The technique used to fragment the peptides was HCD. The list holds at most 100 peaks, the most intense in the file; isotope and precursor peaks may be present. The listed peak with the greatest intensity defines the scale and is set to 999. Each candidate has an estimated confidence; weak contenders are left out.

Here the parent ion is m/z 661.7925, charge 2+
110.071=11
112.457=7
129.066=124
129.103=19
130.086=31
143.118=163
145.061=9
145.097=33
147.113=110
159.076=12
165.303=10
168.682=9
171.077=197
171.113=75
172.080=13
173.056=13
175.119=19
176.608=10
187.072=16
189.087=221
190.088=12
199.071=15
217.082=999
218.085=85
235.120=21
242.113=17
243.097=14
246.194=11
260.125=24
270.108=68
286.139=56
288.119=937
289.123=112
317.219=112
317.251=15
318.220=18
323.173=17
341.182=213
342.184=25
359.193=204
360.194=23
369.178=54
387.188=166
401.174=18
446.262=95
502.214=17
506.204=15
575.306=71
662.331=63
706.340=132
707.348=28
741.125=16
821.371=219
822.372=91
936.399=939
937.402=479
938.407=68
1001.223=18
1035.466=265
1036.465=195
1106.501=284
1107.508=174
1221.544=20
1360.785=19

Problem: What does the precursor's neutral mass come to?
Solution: Take the m/z, subtract 1.00728, multiply what remains by 2, and you get 1321.570 Da.

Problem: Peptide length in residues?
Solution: Residues: 12.

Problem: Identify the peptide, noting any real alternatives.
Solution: TDAVDDMEEGLK, 99%

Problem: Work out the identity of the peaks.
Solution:
mz,ion
147.11,y1
317.22,y3
446.26,y4
575.31,y5
706.34,y6
821.37,y7
936.40,y8
1035.47,y9
1106.50,y10
217.08,b2
288.12,b3
387.19,b4
502.21,b5
129.10,y1-H2O
130.09,y1-NH3
199.07,b2-H2O
270.11,b3-H2O
369.18,b4-H2O
189.09,a2
260.13,a3
359.19,a4
143.12,int AV-CO
159.08,int DA-CO
171.11,int AV
187.07,int DA
286.14,int DAV
190.09,a2 M+1
218.09,b2 M+1
289.12,b3 M+1
318.22,y3 M+1
360.19,a4 M+1
707.35,y6 M+1
822.37,y7 M+1
937.40,y8 M+1
938.41,y8 M+2
1036.47,y9 M+1
1107.51,y10 M+1

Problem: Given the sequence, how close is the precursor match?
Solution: Theoretical m/z = 661.7927, thus error = -0.2 ppm.